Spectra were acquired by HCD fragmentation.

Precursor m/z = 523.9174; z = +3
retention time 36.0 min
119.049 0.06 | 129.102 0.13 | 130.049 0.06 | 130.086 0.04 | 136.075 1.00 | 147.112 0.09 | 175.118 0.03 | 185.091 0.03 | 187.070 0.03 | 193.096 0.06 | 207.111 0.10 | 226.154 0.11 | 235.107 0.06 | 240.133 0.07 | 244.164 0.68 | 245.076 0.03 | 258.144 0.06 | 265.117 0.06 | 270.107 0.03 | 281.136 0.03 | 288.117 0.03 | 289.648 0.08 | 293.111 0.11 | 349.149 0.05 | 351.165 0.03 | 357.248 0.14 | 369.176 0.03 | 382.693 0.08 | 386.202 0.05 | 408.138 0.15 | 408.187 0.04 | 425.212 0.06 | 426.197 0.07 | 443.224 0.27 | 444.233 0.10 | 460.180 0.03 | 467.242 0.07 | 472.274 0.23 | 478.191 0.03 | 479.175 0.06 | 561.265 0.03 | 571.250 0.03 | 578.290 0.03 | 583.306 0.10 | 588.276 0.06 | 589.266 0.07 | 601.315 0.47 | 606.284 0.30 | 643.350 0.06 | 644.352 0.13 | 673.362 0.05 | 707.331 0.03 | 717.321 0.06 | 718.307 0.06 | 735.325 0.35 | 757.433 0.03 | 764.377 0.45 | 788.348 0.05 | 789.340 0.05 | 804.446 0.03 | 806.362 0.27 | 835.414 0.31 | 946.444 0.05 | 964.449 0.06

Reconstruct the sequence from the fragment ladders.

Since the precursor at m/z 523.9174 has charge 3+, its neutral mass is 1568.730 Da.

y ladder, read from the C-terminal end, beginning with water plus a proton (19.018):
y1 147.112: +128.094 = K
y2 244.164: +97.052 = P
y3 357.248: +113.084 = L/I
y4 472.274: +115.026 = D
y5 601.315: +129.041 = E
y6 764.377: +163.062 = Y
y7 835.414: +71.037 = A
y8 964.449: +129.035 = E
From: last y ion; to: whole peptide (MH+); difference: 605.29 = an open gap

Take a proton (1.007) as the start and read the b series from the N-terminus:
b2 258.144: +257.137 = a gap that may be E + K, or R + T (this step gives no order)
b3 386.202: +128.058 = Q
b4 443.224: +57.022 = G
b5 606.284: +163.060 = Y
b6 735.325: +129.041 = E
b7 806.362: +71.037 = A

Sequence with mass gaps: (257.137 Da)QGYEAYEDLPK. Leu and Ile weigh the same, so both are written L.

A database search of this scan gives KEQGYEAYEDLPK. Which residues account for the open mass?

257.137 = KE (calculated 257.138)
Calculated mass 1568.736 Da; observed 1568.730 Da.

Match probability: 99%
Peak annotations:
129.102 y1-H2O
130.086 y1-NH3
136.075 immonium Y
147.112 y1
185.091 b3-NH3^2
207.111 internal AY-CO
226.154 y2-H2O
235.107 internal AY
240.133 b2-H2O
244.164 y2
245.076 internal ED
258.144 b2
265.117 internal YE-CO
293.111 internal YE
349.149 internal QGY
357.248 y3
369.176 b3-NH3
382.693 y6^2
386.202 b3
408.138 internal YED
425.212 b4-H2O
426.197 b4-NH3
443.224 b4
472.274 y4
478.191 internal EQGY
479.175 internal AYED
578.290 a5
583.306 y5-H2O
588.276 b5-H2O
601.315 y5
606.284 b5
707.331 a6
717.321 b6-H2O
718.307 b6-NH3
735.325 b6
764.377 y6
788.348 b7-H2O
789.340 b7-NH3
806.362 b7
835.414 y7
946.444 y8-H2O
964.449 y8